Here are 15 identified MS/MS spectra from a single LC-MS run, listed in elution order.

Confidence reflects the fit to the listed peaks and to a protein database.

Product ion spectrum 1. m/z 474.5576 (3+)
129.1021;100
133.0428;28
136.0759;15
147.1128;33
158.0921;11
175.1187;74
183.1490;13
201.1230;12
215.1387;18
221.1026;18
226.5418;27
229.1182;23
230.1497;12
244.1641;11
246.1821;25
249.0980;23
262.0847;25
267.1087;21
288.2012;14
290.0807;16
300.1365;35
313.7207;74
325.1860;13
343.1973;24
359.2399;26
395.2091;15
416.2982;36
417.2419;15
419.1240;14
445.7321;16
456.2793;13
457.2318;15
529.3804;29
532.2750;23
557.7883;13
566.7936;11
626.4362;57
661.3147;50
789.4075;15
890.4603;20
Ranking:
#1 C(+57.02)EEITKEDIER: 0.99
Peak identities:
a1	133.04
y1-NH3	158.09
y1	175.12
a2	262.08
b2	290.08
y6 2+	395.21
y3	417.24
b3	419.12
y7 2+	445.73
y4	532.28
y9-H2O 2+	557.79
y9 2+	566.79
y5	661.31
y6	789.41
y7	890.46

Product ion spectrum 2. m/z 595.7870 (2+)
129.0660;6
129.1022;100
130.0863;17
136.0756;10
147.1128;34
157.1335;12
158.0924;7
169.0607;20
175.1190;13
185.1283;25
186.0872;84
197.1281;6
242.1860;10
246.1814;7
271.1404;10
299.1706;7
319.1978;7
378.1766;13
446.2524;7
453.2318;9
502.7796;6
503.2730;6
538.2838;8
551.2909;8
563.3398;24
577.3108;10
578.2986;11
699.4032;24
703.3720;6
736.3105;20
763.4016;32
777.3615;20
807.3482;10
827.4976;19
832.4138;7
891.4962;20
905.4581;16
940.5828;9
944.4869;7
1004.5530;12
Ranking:
#1 AAQLAPSC(+57.02)MNK: 0.90
Peak identities:
y1-H2O	129.10
y1-NH3	130.09
y1	147.11
b3	271.14
y6	736.31
y7	807.35
Apparently also in the isolation window: GQIKGLEM(+15.99)AVK, 2+, precursor 595.33. Ions: b2 186.09, y2 246.18, b3 299.17, y7 763.40, y8 891.50, b9 944.49

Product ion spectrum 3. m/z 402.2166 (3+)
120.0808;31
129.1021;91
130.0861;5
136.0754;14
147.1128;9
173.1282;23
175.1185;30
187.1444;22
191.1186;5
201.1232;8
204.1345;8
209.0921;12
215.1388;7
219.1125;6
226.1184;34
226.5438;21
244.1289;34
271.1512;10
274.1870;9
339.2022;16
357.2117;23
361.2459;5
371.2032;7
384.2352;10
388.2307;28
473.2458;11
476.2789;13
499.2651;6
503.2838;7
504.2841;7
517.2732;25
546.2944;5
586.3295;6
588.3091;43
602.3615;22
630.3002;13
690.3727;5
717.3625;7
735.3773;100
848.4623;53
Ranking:
#1 NRIMDVDTLK: 0.90
Peak identities:
y1-H2O	129.10
y1-NH3	130.09
y1	147.11
b2	271.15
y3	361.25
b3	384.24
y4	476.28
b5	630.30
y6	690.37

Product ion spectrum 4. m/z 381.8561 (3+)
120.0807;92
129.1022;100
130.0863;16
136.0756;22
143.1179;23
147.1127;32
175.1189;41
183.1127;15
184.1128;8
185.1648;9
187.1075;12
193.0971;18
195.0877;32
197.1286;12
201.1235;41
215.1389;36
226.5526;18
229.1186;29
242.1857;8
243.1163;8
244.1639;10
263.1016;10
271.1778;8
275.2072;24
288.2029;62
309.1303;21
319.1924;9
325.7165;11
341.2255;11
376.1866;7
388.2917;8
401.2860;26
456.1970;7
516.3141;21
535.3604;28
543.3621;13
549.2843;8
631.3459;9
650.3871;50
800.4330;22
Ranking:
#1 GHNFGDDLLR: 0.99
Peak identities:
immonium F	120.08
y1	175.12
b2	195.09
y2-NH3	271.18
y2	288.20
b3	309.13
y3	401.29
b4	456.20
y4	516.31
y5	631.35

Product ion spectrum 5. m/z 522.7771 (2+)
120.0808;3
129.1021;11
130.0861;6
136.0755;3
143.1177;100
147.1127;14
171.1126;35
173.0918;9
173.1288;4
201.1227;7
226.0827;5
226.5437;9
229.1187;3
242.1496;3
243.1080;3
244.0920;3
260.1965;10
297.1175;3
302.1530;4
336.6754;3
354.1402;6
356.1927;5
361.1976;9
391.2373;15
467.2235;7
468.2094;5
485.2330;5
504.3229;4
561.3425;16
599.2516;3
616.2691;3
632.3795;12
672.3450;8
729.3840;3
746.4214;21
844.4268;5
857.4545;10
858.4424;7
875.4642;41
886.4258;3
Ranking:
#1 VTTAPVDWR: 0.90
Peak identities:
a2	173.13
b2	201.12
y5 2+	336.68
y2	361.20
y5	672.35
y7	844.43
Apparently also in the isolation window: AVENAGLMLK, 2+, precursor 523.29. Ions: y1 147.11, b2 171.11, y2 260.20, y3 391.24, b5 485.23, y4 504.32, y5 561.34, y6 632.38, y7 746.42, y8 875.46

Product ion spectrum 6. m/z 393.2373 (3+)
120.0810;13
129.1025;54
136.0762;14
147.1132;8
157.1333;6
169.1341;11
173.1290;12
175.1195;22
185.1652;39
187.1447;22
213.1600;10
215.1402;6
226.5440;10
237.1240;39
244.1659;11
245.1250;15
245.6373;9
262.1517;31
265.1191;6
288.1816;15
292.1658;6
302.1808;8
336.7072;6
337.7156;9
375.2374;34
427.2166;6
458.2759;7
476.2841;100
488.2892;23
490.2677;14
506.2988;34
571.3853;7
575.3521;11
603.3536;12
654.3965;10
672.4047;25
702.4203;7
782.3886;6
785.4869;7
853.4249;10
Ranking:
#1 TYKLPVTISR: 0.99
Peak identities:
immonium Y	136.08
y1	175.12
int(TI-CO)	187.14
int(TI)	215.14
a2	237.12
y2-NH3	245.13
y2	262.15
b2	265.12
y5 2+	288.18
int(YK)	292.17
b5 2+	302.18
y6 2+	336.71
y3	375.24
y4-H2O	458.28
y4	476.28
b4-H2O	488.29
b4	506.30
y5	575.35
b5	603.35
y6-H2O	654.40
y6	672.40
b6	702.42
y7	785.49

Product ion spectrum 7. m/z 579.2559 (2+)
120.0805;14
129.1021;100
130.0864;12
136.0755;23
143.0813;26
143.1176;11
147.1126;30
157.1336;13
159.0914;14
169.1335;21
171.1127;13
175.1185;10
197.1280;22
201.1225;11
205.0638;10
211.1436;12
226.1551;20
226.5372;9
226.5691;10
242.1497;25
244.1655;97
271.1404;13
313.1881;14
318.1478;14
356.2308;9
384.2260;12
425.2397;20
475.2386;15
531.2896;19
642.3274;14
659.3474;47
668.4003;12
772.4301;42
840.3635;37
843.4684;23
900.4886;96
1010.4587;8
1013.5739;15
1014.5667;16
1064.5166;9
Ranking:
#1 M(+15.99)GISYDWNR: 0.90
Peak identities:
immonium Y	136.08
immonium W	159.09
y1	175.12
b2	205.06
b3	318.15
y3	475.24
y6	840.36
y8	1010.46

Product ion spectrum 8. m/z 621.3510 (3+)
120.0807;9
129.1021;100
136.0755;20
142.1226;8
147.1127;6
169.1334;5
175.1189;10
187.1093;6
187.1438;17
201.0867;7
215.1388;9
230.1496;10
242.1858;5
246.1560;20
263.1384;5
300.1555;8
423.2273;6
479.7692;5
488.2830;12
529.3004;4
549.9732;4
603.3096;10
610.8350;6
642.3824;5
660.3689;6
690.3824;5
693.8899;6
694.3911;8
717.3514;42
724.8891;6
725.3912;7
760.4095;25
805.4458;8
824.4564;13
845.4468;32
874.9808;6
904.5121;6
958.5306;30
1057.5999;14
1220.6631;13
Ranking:
#1 LTKAEVYVLKNDLEAR: 0.99
Peak identities:
immonium Y	136.08
y1	175.12
a2	187.14
int(AE)	201.09
b2	215.14
int(TK)	230.15
int(LK)	242.19
y2	246.16
int(VY)	263.14
int(AEV)	300.16
y7 2+	423.23
y8 2+	479.77
y4	488.28
y9 2+	529.30
y14 3+	549.97
y5	603.31
y10 2+	610.84
b6	642.38
y11 2+	660.37
y6	717.35
y12 2+	724.89
y12 2+ isotope	725.39
y13 2+	760.41
b7	805.45
y14 2+	824.46
y7	845.45
y15 2+	874.98
b8	904.51
y8	958.53
y9	1057.60
y10	1220.66

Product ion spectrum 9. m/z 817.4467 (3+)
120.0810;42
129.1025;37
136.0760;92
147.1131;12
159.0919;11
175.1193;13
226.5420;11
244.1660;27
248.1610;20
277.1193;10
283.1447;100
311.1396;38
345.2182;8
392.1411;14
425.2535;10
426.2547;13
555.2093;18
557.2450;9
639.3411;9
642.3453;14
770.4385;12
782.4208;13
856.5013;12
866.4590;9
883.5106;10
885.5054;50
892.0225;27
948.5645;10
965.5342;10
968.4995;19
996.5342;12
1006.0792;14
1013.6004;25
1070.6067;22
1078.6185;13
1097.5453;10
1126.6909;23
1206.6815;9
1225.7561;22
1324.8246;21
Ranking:
#1 YFEDIANSSVVVIKPSISEKPK: 0.99
Peak identities:
immonium F	120.08
y1-H2O	129.10
immonium Y	136.08
y1	147.11
y2	244.17
int(FE)	277.12
a2	283.14
b2	311.14
b4	555.21
int(PSISEK)	642.35
y7-H2O	770.44
y16 2+	856.50
b16-H2O 2+	866.46
y17-NH3 2+	883.51
y8	885.51
y17 2+	892.02
y18 2+	948.56
y19 2+	1006.08
y9	1013.60
y20 2+	1070.61
y10	1126.69
y11	1225.76
y12	1324.82

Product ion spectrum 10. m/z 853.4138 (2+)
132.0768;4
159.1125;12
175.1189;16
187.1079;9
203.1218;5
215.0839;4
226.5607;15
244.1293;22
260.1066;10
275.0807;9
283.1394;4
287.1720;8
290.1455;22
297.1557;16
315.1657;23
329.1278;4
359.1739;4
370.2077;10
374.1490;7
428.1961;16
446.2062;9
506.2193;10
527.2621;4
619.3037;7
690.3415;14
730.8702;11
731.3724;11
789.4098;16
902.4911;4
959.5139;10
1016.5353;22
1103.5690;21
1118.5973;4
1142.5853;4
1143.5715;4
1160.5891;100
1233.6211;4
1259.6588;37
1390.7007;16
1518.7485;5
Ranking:
#1 NC(+57.02)VVDGPFALDNAVSK: 0.90
Peak identities:
b2	275.08
b3	374.15
y11	1118.60
y12	1233.62
Apparently also in the isolation window: SVGAMVGSGGIVAITDDR, 2+, precursor 852.93. Ions: y1 175.12, b2 187.11, b3 244.13, y2 290.15, b4 315.17, b5 446.21, y4 506.22, y5 619.30, y6 690.34, y7 789.41, y8 902.49, y9 959.51, y10 1016.54, y11 1103.57, y12 1160.59, y13 1259.66, y14 1390.70, y16 1518.75

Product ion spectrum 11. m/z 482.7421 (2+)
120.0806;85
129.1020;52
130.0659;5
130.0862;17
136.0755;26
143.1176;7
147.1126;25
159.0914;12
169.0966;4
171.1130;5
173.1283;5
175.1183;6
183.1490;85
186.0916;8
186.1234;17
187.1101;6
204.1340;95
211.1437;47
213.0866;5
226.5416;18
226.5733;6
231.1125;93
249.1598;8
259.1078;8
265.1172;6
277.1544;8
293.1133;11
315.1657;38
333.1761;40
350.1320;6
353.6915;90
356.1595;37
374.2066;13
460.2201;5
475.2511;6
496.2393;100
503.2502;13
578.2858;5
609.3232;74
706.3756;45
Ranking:
#1 (-17.03)-QFPLYEGK: 0.99
Peak identities:
immonium F	120.08
y1-H2O	129.10
y1-NH3	130.09
immonium Y	136.08
y1	147.11
int(PL-CO)	183.15
y2-H2O	186.12
y2-NH3	187.11
y2	204.13
int(PL)	211.14
a2	231.11
int(LY-CO)	249.16
b2	259.11
int(YE-CO)	265.12
int(LY)	277.15
int(YE)	293.11
y3-H2O	315.17
y3	333.18
int(YEG)	350.13
y6 2+	353.69
b3	356.16
int(PLY)	374.21
y4	496.24
int(PLYE)	503.25
y5	609.32
y6	706.38

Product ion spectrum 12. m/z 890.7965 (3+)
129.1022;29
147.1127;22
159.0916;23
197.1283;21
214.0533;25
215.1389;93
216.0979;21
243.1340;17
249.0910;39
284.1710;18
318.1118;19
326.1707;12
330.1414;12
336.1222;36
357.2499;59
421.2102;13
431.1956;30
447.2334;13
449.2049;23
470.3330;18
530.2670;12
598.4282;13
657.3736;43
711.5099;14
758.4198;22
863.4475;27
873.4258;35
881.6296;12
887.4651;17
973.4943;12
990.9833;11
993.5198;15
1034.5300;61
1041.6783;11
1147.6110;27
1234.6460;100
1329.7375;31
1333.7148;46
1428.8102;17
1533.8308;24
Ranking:
#1 EITNNLNEQWVC(+57.02)QC(+57.02)GIIKLPLK: 0.90
Peak identities:
y1-H2O	129.10
y1	147.11
immonium W	159.09
a2	215.14
b2	243.13
b3-H2O	326.17
int(TNN)	330.14
y3	357.25
y4	470.33
y5	598.43
y6	711.51
y16 2+	993.52
y11	1329.74
y12	1428.81
Apparently also in the isolation window: TM(+15.99)SLVSIFETPLYHK, 2+, precursor 891.46. Ions: b2 249.09, y2 284.17, b3 336.12, y3 447.23, b4 449.20, y5 657.37, y6 758.42, y7 887.47, y8 1034.53, y9 1147.61, y10 1234.65, y11 1333.71, y13 1533.83

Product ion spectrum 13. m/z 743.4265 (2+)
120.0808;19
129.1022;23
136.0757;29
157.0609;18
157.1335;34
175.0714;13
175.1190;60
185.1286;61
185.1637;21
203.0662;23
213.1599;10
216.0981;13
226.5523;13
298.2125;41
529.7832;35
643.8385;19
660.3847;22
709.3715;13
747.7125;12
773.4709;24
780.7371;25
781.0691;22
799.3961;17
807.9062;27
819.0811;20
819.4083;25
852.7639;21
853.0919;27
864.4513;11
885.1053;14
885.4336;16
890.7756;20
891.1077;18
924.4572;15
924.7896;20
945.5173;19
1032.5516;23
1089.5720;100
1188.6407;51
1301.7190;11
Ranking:
#1 AIIVGSGDIGLIMAR: 0.99
Peak identities:
a2	157.13
y1	175.12
b2	185.13
int(IV-CO)	185.16
int(IV)	213.16
b3	298.21
y6	660.38
y7	773.47
y9	945.52
y10	1032.55
y11	1089.57
y12	1188.64
y13	1301.72

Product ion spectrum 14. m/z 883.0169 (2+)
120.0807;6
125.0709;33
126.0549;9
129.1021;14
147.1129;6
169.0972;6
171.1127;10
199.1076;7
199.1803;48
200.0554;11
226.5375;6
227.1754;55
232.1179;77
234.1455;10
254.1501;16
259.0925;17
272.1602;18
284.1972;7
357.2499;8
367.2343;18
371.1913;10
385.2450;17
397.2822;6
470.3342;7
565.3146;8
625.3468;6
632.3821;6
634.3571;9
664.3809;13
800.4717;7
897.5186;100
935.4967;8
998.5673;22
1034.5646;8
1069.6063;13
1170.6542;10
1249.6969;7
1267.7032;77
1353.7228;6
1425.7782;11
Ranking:
#1 IILGTPTATPPAWLVSK: 0.99
Peak identities:
y1-H2O	129.10
y1	147.11
int(PA)	169.10
int(LG)	171.11
int(TP)	199.11
a2	199.18
b2	227.18
y2	234.15
int(LGT-H2O)	254.15
int(LGT)	272.16
int(ILG)	284.20
int(TPTA)	371.19
int(ILGT)	385.25
b4	397.28
int(PPAWL)	565.31
y12-H2O 2+	625.35
y5	632.38
y12 2+	634.36
int(PPAWLV)	664.38
y7	800.47
y8	897.52
y9	998.57
y10	1069.61
y11	1170.65
y12-H2O	1249.70
y12	1267.70
y14	1425.78

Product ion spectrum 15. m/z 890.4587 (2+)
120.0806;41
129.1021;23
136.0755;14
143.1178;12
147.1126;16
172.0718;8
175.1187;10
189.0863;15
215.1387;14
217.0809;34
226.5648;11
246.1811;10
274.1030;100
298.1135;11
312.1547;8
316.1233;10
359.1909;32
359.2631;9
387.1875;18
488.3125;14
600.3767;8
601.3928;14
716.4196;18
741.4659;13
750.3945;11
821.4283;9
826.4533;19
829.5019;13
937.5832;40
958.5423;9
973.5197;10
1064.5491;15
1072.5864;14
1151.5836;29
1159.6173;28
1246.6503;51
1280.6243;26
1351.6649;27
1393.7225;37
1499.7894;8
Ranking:
#1 SEGLFSSNEIDIELVK: 0.90
Peak identities:
immonium F	120.08
y1-H2O	129.10
y1	147.11
a2	189.09
b2	217.08
y2	246.18
b3	274.10
a4	359.19
y3	359.26
b4	387.19
y4	488.31
y5	601.39
y6	716.42
y7	829.50
y8	958.54
y9	1072.59
y10	1159.62
y11	1246.65
y12	1393.72
Apparently also in the isolation window: NGGSLAESGSVAWIFER, 2+, precursor 890.44. Ions: b2 172.07, y1 175.12, b4 316.12, y5 750.39, y6 821.43, y9 1064.55, y10 1151.58, y11 1280.62, y12 1351.66

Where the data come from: Sample source (organism): Fervidobacterium pennivorans DSM 9078. Enzyme used for proteolysis: trypsin. These spectra were measured on Orbitrap Exploris 480.